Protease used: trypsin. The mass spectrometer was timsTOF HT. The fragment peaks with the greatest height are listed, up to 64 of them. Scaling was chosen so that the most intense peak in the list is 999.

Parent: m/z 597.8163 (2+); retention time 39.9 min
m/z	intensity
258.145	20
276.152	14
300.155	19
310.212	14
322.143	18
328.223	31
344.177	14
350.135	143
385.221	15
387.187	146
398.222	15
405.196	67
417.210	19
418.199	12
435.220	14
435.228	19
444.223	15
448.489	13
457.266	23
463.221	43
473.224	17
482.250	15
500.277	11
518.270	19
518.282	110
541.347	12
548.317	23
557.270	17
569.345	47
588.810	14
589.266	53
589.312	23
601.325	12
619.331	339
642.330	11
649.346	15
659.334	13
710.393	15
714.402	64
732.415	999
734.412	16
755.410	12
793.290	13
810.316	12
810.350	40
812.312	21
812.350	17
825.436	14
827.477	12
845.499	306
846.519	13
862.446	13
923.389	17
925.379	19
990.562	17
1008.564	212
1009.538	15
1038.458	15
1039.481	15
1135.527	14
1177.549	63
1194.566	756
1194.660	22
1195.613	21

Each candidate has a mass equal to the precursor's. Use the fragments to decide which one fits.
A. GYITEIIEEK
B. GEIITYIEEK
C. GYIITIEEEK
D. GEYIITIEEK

Selected: D, GEYIITIEEK. Matched b and y ion counts: 4 for A, 5 for B, 3 for C and 8 for D.

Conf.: confident
Fragment annotation: 258.145 y2-H2O | 310.212 int IIT-H2O | 322.143 a3 | 328.223 int IIT | 350.135 b3 | 387.187 y3-H2O | 405.196 y3 | 435.228 a4 | 457.266 int ITIE | 463.221 b4 | 473.224 int TIEE | 500.277 y4-H2O | 518.282 y4 | 588.810 precursor-H2O(2+) | 601.325 y5-H2O | 619.331 y5 | 659.334 b6-H2O | 714.402 y6-H2O | 732.415 y6 | 845.499 y7 | 1008.564 y8